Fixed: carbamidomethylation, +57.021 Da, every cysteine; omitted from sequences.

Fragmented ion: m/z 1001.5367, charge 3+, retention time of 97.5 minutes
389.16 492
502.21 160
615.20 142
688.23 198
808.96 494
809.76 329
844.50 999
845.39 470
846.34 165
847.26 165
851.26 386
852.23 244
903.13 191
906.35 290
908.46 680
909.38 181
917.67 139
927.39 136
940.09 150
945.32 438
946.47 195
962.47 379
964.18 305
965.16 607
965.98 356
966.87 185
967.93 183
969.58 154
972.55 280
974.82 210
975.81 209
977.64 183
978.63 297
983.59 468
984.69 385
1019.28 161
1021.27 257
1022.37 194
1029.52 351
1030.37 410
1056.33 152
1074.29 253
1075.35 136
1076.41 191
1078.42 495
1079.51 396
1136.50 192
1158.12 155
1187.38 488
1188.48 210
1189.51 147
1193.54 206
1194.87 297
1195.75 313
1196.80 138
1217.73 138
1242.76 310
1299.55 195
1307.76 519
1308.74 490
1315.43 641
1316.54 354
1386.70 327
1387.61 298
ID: LMEPVYLVEIQAPEQALGGIYSVLNQK
Estimated probability: 99%
Also possible: nothing close
Modified residues: none | Formula: C137H220N32O41S | Monoisotopic mass: 3001.5834 Da | Cleavages seen: 13 of 26 | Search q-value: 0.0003 | Measured neutral mass: 3001.588 Da
Peak annotations: y3 (389.16), y4 (502.21), y6 (688.23), y15++ (808.96), y16++ (844.50), y7 (851.26), y7 M+1 (852.23), b16++ (906.35), y17++ (908.46), b8-H2O (927.39), b8 (945.32), b8 M+1 (946.47), y8 (964.18), y18++ (965.16), y9 (1021.27), y9 M+1 (1022.37), y19++ (1029.52), b9-H2O (1056.33), b9 (1074.29), b9 M+1 (1075.35), b20++ (1076.41), y10 (1078.42), y10 M+1 (1079.51), b21++ (1158.12), b10 (1187.38), b10 M+1 (1188.48), b24++ (1307.76), b11 or y24++ (1315.43), b12 (1386.70), b12 M+1 (1387.61)

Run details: The peptides come from proteins digested with trypsin. Frag. method: CID. The fragment scans are low resolution (about ±0.5 m/z).